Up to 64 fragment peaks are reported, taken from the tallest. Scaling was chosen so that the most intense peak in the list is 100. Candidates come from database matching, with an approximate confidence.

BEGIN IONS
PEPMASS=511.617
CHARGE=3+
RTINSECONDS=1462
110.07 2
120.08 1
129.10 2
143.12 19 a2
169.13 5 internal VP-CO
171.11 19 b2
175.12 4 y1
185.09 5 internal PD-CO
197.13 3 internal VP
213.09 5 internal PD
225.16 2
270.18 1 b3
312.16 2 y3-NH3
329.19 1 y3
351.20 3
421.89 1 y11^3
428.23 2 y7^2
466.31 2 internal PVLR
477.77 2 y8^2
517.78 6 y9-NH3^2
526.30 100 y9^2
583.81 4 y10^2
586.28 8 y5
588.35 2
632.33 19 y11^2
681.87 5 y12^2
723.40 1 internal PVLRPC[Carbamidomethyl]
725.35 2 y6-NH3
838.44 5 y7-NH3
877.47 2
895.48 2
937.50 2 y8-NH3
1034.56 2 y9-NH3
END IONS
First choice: AVVPDPVLRPC[Carbamidomethyl]PGR
Confidence in the match: high
PTMs: carbamidomethylation on C11
Formula: C67H113N21O18S
Share of listed intensity explained: 93%
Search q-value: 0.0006
Order not shown by the fragments: A1-V2, L8-R9, P10-C11, P12-G13

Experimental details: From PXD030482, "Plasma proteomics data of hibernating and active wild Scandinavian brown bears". Sample: Ursus arctos arctos. Sample conditions: material: blood plasma (EDTA); extract: 50K MWCO filter permeate. Protease for the digest: trypsin. For these measurements the instrument was Q Exactive HF and fragmentation was done by HCD.